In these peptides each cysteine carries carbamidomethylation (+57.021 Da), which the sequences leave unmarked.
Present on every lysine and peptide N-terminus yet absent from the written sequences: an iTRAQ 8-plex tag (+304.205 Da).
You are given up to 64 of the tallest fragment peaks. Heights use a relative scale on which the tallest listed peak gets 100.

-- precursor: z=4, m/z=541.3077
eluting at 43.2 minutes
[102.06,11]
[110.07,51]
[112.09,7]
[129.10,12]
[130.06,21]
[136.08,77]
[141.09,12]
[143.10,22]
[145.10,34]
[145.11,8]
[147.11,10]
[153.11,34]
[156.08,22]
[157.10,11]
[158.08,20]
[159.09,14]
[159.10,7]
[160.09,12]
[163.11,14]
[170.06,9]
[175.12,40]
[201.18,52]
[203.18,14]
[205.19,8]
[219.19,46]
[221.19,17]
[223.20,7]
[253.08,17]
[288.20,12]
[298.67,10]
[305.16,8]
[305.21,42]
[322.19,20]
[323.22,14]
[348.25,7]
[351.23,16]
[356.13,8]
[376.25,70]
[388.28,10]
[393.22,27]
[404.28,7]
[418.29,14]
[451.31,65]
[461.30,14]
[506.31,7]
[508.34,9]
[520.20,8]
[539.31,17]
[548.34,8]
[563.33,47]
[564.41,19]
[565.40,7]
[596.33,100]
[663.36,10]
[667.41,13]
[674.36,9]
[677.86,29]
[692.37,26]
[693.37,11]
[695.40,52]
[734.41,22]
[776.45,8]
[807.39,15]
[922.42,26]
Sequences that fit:
- AYGVLKDDEGIAFR - very strong
Chemical formula: C84[13C]14H156N24[15N]2O28
Monoisotopic mass: 2161.1993 Da
Precursor error: +1.1 ppm
Bonds covered: 13 of 13
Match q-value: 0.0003
Residues whose order the peaks leave open: none
Marked peaks: imm. E = 102.06, imm. R-NH3 = 112.09, internal-GV-CO = 129.10, imm. Y = 136.08, internal-GV = 157.10, y1 = 175.12, y2-NH3 = 305.16, y2 = 322.19, a1 = 348.25, b1 = 376.25, y3 = 393.22, y4 = 506.31, b2 = 539.31, y5 = 563.33, b3 = 596.33, internal-KDD = 663.36, a4 = 667.41, y6-H2O = 674.36, y9²⁺ = 677.86, y6 = 692.37, b4 = 695.40, y10²⁺ = 734.41, internal-LKDD = 776.45, y7 = 807.39, y8 = 922.42

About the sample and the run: This sample is of Penaeus vannamei origin. Sample details: material: hepatopancreas; treatment: white spot syndrome virus infection; time: 12 h post infection. The enzyme used for digestion was trypsin. Analysis was carried out on Q Exactive HF.